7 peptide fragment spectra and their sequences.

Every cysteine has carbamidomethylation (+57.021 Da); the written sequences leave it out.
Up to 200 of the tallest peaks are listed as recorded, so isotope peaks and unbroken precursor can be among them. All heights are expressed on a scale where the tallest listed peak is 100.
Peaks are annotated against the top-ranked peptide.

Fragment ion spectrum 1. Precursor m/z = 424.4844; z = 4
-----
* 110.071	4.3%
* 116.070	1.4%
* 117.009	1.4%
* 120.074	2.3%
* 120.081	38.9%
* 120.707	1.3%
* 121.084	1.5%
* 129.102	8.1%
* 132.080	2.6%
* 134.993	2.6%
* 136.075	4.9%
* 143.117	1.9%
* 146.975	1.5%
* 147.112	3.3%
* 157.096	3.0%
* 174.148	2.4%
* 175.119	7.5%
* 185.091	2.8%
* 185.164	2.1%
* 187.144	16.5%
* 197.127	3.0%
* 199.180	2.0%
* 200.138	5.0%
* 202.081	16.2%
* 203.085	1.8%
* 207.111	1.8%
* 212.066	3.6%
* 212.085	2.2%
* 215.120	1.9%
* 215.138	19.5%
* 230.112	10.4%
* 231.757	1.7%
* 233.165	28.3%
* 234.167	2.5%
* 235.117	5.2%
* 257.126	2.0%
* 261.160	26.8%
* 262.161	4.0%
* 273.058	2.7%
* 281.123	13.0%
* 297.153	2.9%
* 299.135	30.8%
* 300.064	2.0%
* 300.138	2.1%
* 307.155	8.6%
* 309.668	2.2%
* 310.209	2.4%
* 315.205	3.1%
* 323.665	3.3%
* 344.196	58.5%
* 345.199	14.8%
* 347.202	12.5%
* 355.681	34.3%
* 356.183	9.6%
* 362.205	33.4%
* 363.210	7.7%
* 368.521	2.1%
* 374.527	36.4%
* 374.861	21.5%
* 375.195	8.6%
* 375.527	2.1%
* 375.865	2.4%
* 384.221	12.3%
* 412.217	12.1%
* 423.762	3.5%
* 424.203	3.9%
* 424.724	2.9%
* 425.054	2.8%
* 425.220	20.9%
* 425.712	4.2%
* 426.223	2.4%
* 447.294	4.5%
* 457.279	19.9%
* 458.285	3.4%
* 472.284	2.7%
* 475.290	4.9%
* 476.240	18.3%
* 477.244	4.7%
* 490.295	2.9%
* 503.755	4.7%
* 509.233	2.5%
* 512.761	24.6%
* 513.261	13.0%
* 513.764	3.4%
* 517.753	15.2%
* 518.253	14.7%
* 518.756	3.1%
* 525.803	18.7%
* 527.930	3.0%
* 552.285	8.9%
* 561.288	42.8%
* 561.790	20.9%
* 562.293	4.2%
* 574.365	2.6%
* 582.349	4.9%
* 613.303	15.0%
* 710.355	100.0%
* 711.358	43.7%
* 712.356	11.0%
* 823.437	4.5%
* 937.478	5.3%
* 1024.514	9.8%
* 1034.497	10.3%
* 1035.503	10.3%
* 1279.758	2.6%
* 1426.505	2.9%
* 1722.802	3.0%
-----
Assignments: 175.12 y1, 347.20 y3, 476.24 y4, 613.30 y5, 307.16 y5++, 710.36 y6, 355.68 y6++, 823.44 y7, 412.22 y7++, 937.48 y8, 1024.51 y9, 512.76 y9++, 561.29 y10++, 374.53 y10+++, 261.16 b2, 362.21 b3, 475.29 b4, 574.37 b5, 230.11 y4-NH3++, 503.76 y9-H2O++, 552.29 y10-H2O++, 344.20 b3-H2O, 457.28 b4-H2O, 233.17 a2, 447.29 a4, 157.10 internal-PS-CO, 185.09 internal-PS, 187.14 internal-IT-CO, 197.13 internal-VP, 202.08 internal-SN, 215.14 internal-IT, 235.12 internal-PH, 281.12 internal-PSN-H2O, 299.14 internal-PSN, 310.21 internal-LVP, 477.24 internal-LPHE, 110.07 imm. H, 120.08 imm. F, 121.08 imm. F M+1, 203.09 internal-SN M+1, 234.17 a2 M+1, 262.16 b2 M+1, 300.14 internal-PSN M+1, 345.20 b3-H2O M+1, 356.18 y6++ M+1, 363.21 b3 M+1, 374.86 y10+++ M+1, 375.20 y10+++ M+2, 375.53 y10+++ M+3, 458.29 b4-H2O M+1, 513.26 y9++ M+1, 513.76 y9++ M+2, 561.79 y10++ M+1, 562.29 y10++ M+2, 711.36 y6 M+1, 712.36 y6 M+2
Proposed sequence: FITLVPSNLPHEATR
Match confidence: almost certain
Precursor neutral mass: 1693.908 Da

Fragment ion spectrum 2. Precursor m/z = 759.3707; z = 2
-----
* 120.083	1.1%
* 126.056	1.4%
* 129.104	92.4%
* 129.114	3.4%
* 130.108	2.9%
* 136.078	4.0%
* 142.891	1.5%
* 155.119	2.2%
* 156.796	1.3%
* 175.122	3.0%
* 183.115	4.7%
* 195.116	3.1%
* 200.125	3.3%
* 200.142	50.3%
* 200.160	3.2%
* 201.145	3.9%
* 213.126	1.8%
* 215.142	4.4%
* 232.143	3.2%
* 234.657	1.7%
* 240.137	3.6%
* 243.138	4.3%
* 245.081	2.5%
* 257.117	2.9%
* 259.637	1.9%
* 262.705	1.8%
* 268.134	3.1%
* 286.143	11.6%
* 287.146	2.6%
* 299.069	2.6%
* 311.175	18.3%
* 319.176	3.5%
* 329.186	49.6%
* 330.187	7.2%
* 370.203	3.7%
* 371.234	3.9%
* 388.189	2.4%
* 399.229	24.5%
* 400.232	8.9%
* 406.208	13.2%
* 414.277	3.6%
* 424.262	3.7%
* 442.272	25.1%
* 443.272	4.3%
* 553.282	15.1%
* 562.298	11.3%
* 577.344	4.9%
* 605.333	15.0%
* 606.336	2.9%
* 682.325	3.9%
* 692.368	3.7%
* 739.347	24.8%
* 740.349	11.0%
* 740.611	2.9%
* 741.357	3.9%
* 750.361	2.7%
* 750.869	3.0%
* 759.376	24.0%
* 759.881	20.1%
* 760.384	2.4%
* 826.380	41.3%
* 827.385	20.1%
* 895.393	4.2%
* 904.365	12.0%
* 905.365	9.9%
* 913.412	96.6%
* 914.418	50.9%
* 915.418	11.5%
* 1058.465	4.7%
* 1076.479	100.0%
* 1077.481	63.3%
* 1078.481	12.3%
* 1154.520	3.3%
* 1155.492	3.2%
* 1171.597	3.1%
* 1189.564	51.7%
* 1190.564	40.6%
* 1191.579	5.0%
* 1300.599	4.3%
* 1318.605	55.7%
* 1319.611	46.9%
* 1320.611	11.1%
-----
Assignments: 175.12 y1, 232.14 y2, 319.18 y3, 406.21 y4, 553.28 y5, 682.33 y6, 739.35 y7, 826.38 y8, 913.41 y9, 1076.48 y10, 1189.56 y11, 1318.61 y12, 200.14 b2, 329.19 b3, 442.27 b4, 605.33 b5, 692.37 b6, 895.39 y9-H2O, 1058.47 y10-H2O, 1300.60 y12-H2O, 183.12 b2-NH3, 311.18 b3-H2O, 424.26 b4-H2O, 414.28 a4, 577.34 a5, 750.87 precursor-NH3++, 759.38 precursor++, 215.14 internal-EL-CO, 243.14 internal-EL, 371.23 internal-KEL, 120.08 imm. F, 129.11 imm. R, 136.08 imm. Y, 201.15 b2 M+1, 330.19 b3 M+1, 443.27 b4 M+1, 606.34 b5 M+1, 740.35 y7 M+1, 741.36 y7 M+2, 759.88 precursor++ M+1, 760.38 precursor++ M+2, 827.39 y8 M+1, 914.42 y9 M+1, 915.42 y9 M+2, 1077.48 y10 M+1, 1078.48 y10 M+2, 1190.56 y11 M+1, 1319.61 y12 M+1, 1320.61 y12 M+2
Proposed sequence: AKELYSSGEFSSGR
Match confidence: almost certain
Precursor neutral mass: 1516.727 Da

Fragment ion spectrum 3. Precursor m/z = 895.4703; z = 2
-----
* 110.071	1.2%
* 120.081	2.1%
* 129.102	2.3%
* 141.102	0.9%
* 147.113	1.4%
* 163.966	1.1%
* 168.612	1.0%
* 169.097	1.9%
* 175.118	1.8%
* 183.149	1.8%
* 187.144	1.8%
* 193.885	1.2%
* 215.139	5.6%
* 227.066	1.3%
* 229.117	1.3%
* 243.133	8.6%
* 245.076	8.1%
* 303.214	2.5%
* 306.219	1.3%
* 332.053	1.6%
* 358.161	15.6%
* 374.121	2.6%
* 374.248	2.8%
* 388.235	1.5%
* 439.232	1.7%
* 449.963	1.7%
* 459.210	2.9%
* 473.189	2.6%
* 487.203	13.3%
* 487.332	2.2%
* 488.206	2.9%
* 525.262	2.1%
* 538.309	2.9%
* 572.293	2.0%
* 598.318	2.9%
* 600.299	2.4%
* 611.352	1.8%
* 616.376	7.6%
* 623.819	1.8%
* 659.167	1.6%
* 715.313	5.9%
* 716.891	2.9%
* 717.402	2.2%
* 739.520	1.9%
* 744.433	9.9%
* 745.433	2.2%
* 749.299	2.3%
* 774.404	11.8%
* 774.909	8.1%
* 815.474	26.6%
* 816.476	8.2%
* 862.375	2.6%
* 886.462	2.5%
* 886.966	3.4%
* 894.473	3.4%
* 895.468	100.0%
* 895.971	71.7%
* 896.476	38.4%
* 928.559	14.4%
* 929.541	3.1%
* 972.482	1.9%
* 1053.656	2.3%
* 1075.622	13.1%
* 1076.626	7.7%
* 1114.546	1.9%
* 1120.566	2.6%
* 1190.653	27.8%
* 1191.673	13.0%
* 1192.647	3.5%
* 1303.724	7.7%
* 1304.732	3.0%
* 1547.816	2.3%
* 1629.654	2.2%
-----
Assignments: 147.11 y1, 303.21 y2, 374.25 y3, 487.33 y4, 616.38 y5, 744.43 y6, 815.47 y7, 928.56 y8, 1075.62 y9, 538.31 y9++, 1190.65 y10, 1303.72 y11, 716.89 y12++, 1547.82 y13, 774.40 y13++, 243.13 b2, 358.16 b3, 487.20 b4, 715.31 b6, 862.38 b7, 129.10 y1-H2O, 215.14 a2, 459.21 a4, 886.46 precursor-H2O++, 886.97 precursor-NH3++, 895.47 precursor++, 227.07 internal-ED-H2O, 229.12 internal-ID, 245.08 internal-ED, 374.12 internal-EDE, 473.19 internal-DEID, 120.08 imm. F, 488.21 b4 M+1, 745.43 y6 M+1, 774.91 y13++ M+1, 816.48 y7 M+1, 895.97 precursor++ M+1, 896.48 precursor++ M+2, 1076.63 y9 M+1, 1304.73 y11 M+1
Proposed sequence: LEDEIDFLAQELARK
Match confidence: almost certain
Precursor neutral mass: 1788.926 Da

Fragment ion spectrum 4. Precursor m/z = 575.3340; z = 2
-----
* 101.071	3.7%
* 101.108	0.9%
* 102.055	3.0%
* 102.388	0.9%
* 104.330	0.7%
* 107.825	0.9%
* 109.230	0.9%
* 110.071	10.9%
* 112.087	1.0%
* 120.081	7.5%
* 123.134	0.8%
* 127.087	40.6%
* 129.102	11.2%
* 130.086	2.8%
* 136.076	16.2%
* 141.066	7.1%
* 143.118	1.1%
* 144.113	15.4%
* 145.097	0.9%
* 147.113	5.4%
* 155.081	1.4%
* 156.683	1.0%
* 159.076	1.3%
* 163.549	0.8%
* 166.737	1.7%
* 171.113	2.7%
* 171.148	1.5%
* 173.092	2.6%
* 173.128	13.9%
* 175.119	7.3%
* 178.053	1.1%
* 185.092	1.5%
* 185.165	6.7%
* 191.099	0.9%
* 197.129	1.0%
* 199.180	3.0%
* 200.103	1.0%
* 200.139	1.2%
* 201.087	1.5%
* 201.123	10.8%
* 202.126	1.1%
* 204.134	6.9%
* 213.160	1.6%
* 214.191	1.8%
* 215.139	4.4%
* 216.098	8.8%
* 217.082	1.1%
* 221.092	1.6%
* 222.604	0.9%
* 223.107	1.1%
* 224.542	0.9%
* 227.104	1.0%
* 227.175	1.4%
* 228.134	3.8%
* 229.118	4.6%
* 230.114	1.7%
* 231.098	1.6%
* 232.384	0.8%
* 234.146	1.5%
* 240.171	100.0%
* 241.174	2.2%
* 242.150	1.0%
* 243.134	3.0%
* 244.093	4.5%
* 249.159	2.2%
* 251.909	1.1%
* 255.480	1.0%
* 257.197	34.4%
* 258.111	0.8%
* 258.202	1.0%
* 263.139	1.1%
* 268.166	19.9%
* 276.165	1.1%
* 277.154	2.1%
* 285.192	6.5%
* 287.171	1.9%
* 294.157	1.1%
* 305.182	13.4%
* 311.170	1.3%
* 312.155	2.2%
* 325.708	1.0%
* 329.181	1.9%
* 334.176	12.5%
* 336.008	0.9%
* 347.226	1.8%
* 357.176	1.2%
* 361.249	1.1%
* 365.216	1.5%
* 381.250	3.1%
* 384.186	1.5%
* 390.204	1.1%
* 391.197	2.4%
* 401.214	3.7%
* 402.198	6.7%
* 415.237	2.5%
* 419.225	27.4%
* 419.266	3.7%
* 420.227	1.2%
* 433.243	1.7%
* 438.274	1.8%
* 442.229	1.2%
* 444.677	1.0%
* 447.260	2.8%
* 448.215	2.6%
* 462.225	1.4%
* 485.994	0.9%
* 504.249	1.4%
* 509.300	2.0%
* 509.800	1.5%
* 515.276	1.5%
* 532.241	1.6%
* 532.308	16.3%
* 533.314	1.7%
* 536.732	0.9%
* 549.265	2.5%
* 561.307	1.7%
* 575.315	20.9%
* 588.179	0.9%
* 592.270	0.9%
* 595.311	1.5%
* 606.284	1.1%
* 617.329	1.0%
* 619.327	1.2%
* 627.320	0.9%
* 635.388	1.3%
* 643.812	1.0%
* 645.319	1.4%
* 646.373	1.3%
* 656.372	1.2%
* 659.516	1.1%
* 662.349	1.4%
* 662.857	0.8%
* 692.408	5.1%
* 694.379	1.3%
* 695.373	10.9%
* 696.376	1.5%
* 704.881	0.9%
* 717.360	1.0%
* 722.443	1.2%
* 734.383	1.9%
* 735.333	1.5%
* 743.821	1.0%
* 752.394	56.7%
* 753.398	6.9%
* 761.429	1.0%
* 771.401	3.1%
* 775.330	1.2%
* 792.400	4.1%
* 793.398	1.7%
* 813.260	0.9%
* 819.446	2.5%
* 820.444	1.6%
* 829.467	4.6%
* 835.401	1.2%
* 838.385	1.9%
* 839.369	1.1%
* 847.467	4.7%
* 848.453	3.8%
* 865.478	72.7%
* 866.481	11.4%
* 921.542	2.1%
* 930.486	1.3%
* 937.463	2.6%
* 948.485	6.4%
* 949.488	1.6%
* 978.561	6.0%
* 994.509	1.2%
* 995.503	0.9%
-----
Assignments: 147.11 y1, 204.13 y2, 305.18 y3, 419.23 y4, 532.31 y5, 695.37 y6, 752.39 y7, 865.48 y8, 433.24 y8++, 978.56 y9, 285.19 b2, 129.10 y1-H2O, 130.09 y1-NH3, 287.17 y3-H2O, 401.21 y4-H2O, 402.20 y4-NH3, 734.38 y7-H2O, 847.47 y8-H2O, 848.45 y8-NH3, 268.17 b2-NH3, 381.25 b3-NH3, 438.27 b4-NH3, 144.11 a1, 257.20 a2, 141.07 internal-TG-H2O, 143.12 internal-LG-CO, 159.08 internal-TG, 171.11 internal-LG, 199.18 internal-IL-CO, 200.14 internal-IN-CO, 216.10 internal-NT, 221.09 internal-GY, 227.18 internal-IL, 228.13 internal-IN, 249.16 internal-YI-CO, 277.15 internal-YI, 311.17 internal-INT-H2O, 329.18 internal-INT, 334.18 internal-LGY, 391.20 internal-YIN, 447.26 internal-ILGY, 448.22 internal-GYIN, 101.11 imm. K, 136.08 imm. Y, 258.20 a2 M+1, 420.23 y4 M+1, 533.31 y5 M+1, 696.38 y6 M+1, 753.40 y7 M+1, 866.48 y8 M+1
Proposed sequence: [Carbamyl]-KILGYINTGK
Match confidence: almost certain
Precursor neutral mass: 1148.653 Da

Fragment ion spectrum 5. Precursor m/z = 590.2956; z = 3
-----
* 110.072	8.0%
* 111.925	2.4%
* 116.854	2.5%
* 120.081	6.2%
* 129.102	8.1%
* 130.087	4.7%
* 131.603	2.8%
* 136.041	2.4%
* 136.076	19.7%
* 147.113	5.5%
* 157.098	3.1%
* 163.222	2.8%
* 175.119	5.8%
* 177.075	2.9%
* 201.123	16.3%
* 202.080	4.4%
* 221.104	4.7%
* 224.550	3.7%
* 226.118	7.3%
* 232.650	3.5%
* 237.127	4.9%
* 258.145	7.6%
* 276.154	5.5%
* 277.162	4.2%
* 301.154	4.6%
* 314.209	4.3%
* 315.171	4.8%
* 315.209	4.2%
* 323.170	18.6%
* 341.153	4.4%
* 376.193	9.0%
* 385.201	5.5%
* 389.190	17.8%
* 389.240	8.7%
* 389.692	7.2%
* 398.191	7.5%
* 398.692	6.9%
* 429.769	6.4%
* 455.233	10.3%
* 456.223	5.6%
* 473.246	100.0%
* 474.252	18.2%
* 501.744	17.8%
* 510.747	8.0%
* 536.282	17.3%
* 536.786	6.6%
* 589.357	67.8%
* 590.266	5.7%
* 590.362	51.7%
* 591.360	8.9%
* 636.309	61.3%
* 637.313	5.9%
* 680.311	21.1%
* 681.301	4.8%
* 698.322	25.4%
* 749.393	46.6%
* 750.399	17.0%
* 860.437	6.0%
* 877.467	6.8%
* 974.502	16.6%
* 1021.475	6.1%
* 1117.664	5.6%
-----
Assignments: 175.12 y1, 376.19 y3, 473.25 y4, 237.13 y4++, 636.31 y5, 749.39 y6, 974.50 y8, 536.28 y9++, 698.32 b6, 398.19 b7++, 510.75 b9++, 455.23 y4-H2O, 456.22 y4-NH3, 860.44 y7-NH3, 680.31 b6-H2O, 681.30 b6-NH3, 341.15 b6-NH3++, 389.19 b7-H2O++, 501.74 b9-H2O++, 202.08 internal-SN, 226.12 internal-PQ, 323.17 internal-PPQ, 110.07 imm. H, 120.08 imm. F, 136.08 imm. Y, 389.69 b7-H2O++ M+1, 398.69 b7++ M+1, 474.25 y4 M+1, 536.79 y9++ M+1, 637.31 y5 M+1, 750.40 y6 M+1
Proposed sequence: PTHQFSPPQIYPSNR
Match confidence: almost certain
Precursor neutral mass: 1767.865 Da

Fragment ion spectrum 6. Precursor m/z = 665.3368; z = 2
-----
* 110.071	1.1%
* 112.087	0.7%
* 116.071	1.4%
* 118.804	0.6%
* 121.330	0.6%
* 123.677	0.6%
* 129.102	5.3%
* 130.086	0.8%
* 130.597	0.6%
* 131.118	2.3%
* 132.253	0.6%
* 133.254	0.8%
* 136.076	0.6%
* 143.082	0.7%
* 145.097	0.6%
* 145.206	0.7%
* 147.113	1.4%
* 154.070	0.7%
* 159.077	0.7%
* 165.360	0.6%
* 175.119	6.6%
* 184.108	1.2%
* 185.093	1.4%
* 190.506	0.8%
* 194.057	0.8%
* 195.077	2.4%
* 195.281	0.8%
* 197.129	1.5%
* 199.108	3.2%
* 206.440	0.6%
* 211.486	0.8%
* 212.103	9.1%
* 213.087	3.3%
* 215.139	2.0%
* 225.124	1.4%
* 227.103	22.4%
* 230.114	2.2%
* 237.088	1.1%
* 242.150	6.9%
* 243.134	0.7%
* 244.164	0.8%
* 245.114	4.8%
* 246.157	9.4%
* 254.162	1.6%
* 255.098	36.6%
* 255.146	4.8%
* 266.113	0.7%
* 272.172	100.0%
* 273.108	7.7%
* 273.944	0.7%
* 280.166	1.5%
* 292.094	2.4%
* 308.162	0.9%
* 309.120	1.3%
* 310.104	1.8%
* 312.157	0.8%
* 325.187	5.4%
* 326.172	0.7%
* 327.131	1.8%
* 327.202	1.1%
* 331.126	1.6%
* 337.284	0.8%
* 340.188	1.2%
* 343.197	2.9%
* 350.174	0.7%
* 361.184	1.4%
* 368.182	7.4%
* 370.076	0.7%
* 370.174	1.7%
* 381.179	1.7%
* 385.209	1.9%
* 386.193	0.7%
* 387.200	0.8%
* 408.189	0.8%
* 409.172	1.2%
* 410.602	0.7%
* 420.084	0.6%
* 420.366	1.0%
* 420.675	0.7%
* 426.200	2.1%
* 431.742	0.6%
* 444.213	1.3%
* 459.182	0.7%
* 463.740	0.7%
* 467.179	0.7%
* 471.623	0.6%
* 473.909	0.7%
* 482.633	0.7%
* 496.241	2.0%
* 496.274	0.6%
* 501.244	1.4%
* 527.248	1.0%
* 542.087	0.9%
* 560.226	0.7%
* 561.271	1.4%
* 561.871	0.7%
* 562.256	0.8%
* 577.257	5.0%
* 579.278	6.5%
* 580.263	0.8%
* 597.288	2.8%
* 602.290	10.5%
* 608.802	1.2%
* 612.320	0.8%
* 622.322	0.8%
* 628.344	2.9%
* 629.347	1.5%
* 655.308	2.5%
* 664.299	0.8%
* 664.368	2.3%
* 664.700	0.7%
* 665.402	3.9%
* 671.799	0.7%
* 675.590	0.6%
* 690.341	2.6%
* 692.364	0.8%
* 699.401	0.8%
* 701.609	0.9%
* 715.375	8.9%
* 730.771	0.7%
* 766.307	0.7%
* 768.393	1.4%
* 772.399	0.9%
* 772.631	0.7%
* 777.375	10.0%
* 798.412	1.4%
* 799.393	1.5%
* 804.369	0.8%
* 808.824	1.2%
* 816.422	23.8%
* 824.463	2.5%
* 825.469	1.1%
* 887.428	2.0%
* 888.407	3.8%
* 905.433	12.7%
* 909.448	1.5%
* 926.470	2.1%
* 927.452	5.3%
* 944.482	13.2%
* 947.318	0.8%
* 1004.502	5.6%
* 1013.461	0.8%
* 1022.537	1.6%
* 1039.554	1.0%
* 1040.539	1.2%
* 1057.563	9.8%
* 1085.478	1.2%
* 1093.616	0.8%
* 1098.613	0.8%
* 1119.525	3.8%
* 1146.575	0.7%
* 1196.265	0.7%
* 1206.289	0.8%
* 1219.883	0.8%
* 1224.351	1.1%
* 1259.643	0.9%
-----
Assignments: 175.12 y1, 272.17 y2, 387.20 y3, 501.24 y4, 602.29 y5, 715.38 y6, 816.42 y7, 944.48 y8, 1057.56 y9, 273.11 b2, 386.19 b3, 254.16 y2-H2O, 255.15 y2-NH3, 370.17 y3-NH3, 798.41 y7-H2O, 799.39 y7-NH3, 926.47 y8-H2O, 927.45 y8-NH3, 463.74 y8-H2O++, 1039.55 y9-H2O, 1040.54 y9-NH3, 255.10 b2-H2O, 368.18 b3-H2O, 496.24 b4-H2O, 597.29 b5-H2O, 116.07 a1, 245.11 a2, 185.09 internal-DP-CO, 197.13 internal-TI-H2O, 212.10 internal-QT-H2O, 213.09 internal-DP, 215.14 internal-TI, 225.12 internal-EL-H2O, 230.11 internal-QT, 242.15 internal-LQ, 243.13 internal-EL, 325.19 internal-LQT-H2O, 327.13 internal-NDP, 331.13 internal-TND, 343.20 internal-LQT, 444.21 internal-ITND, 112.09 imm. R-NH3
Proposed sequence: [Acetyl]-TELQTITNDPR
Match confidence: almost certain
Precursor neutral mass: 1328.659 Da

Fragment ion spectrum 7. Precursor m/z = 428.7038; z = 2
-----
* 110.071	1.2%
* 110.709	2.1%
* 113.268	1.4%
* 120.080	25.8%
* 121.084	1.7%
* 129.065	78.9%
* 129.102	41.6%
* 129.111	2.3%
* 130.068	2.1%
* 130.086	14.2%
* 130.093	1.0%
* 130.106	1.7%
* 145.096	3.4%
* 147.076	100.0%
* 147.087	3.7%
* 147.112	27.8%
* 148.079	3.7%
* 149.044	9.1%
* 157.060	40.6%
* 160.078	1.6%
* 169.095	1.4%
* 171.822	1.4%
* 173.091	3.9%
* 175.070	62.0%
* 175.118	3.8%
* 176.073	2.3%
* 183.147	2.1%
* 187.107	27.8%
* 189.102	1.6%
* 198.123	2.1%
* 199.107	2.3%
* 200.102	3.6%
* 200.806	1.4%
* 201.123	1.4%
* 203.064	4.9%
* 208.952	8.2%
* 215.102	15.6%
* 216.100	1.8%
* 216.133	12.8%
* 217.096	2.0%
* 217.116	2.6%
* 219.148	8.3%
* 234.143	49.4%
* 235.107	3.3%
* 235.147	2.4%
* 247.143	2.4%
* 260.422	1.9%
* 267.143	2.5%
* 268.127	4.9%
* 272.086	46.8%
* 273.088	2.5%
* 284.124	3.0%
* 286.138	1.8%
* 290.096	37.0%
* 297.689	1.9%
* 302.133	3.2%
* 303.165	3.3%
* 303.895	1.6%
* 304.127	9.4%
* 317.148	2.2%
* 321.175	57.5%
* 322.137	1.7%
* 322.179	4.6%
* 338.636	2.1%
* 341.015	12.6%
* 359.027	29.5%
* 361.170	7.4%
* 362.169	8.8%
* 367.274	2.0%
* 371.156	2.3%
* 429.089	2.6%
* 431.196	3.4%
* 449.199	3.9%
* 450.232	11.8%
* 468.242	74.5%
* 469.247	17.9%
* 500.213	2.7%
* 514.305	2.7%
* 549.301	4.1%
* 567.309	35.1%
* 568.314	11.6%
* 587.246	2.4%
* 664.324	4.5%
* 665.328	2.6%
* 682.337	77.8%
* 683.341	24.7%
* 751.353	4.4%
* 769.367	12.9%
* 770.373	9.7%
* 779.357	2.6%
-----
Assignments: 147.11 y1, 234.14 y2, 321.18 y3, 468.24 y4, 567.31 y5, 682.34 y6, 769.37 y7, 175.07 b2, 290.10 b3, 129.10 y1-H2O, 130.09 y1-NH3, 216.13 y2-H2O, 217.12 y2-NH3, 303.17 y3-H2O, 450.23 y4-H2O, 549.30 y5-H2O, 664.32 y6-H2O, 751.35 y7-H2O, 157.06 b2-H2O, 272.09 b3-H2O, 371.16 b4-H2O, 147.08 a2, 187.11 internal-DV-CO, 203.06 internal-SD, 215.10 internal-DV, 217.10 internal-FS-H2O, 219.15 internal-VF-CO, 235.11 internal-FS, 247.14 internal-VF, 284.12 internal-SDV-H2O, 302.13 internal-SDV, 304.13 internal-FSS-H2O, 322.14 internal-FSS, 362.17 internal-DVF, 449.20 internal-SDVF, 120.08 imm. F, 121.08 imm. F M+1, 148.08 a2 M+1, 176.07 b2 M+1, 235.15 y2 M+1, 273.09 b3-H2O M+1, 322.18 y3 M+1, 469.25 y4 M+1, 568.31 y5 M+1, 665.33 y6-H2O M+1, 683.34 y6 M+1, 770.37 y7 M+1
Proposed sequence: SSDVFSSK
Match confidence: almost certain
Precursor neutral mass: 855.393 Da

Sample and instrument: Sample from Homo sapiens. The proteins underwent trypsin digestion. Precursor fragmentation: HCD.